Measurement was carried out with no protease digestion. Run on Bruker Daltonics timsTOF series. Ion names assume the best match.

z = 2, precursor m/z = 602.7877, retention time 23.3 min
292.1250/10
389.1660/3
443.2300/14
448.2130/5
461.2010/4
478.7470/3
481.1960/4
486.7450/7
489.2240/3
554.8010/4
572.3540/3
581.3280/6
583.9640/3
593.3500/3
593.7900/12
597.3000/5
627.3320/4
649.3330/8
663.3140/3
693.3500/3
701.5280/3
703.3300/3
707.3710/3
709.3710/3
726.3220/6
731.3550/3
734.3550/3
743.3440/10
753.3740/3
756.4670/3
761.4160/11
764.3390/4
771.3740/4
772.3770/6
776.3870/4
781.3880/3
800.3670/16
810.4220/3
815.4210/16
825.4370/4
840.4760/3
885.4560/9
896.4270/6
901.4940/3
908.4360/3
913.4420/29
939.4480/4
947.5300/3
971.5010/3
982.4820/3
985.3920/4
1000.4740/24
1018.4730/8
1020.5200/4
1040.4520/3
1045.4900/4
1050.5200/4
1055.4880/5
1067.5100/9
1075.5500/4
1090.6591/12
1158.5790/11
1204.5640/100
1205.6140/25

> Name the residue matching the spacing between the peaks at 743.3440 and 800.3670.
Observed 57.0230, residue mass 57.0215, matched to glycine (G).

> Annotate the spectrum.
292.1250 = y_2, 939.4480 = y_8, 1067.5100 = y_9, 743.3440 = b_6, 800.3670 = b_7, 913.4420 = b_8, 1000.4740 = b_9, 726.3220 = b_6-NH3, 896.4270 = b_8-NH3, 448.2130 = b_8-H2O++, 982.4820 = b_9-H2O, 772.3770 = a_7, 885.4560 = a_8, 593.7900 = precursor-H2O++, 1204.5640 = precursor

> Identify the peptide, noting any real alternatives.
HQKEGYGLSW (confidence 0.99)

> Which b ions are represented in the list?
b6, b7, b8 and b9.

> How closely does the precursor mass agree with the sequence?
The m/z calculates to 602.7909, so the error is -5.3 ppm.

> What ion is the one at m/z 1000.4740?
At m/z 1000.4740 the ion is b_9, which denotes the first 9 residues (HQKEGYGLS), charge 1+.